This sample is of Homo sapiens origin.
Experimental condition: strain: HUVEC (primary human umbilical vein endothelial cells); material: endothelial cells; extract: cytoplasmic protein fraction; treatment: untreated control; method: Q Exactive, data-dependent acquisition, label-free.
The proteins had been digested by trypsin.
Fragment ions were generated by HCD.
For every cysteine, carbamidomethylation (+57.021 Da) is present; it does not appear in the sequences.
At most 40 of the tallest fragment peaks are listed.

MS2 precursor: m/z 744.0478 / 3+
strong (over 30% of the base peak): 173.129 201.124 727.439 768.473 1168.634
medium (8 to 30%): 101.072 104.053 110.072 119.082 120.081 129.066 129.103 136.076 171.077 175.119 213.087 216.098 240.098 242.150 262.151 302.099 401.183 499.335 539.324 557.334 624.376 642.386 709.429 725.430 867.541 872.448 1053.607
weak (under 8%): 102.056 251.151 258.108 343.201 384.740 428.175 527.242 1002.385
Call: SLMSVSGAETVN[Deamidated]GEVPATPVKR
How sure: fairly high
Molecular formula: C94H160N26O34S
Precursor mass error: -4.3 ppm
Share of listed intensity explained: 64%
Bond coverage: 7 of 21
Protein match: RELT-like protein 1 (RELL1, Q8IUW5)
Location: 244-265
Ion assignments:
- internal GA-CO, 101.072
- imm E, 102.056
- imm M, 104.053
- internal GA, 129.066
- a2, 173.129
- y1, 175.119
- b2, 201.124
- internal SGA, 216.098
- internal GAE-H2O, 240.098
- internal GAE, 258.108
- internal N[Deamidated]GE, 302.099
- y7^2, 384.740
- b4-H2O, 401.183
- y4, 499.335
- y7, 768.473
- y8, 867.541
- y10, 1053.607
- y11, 1168.634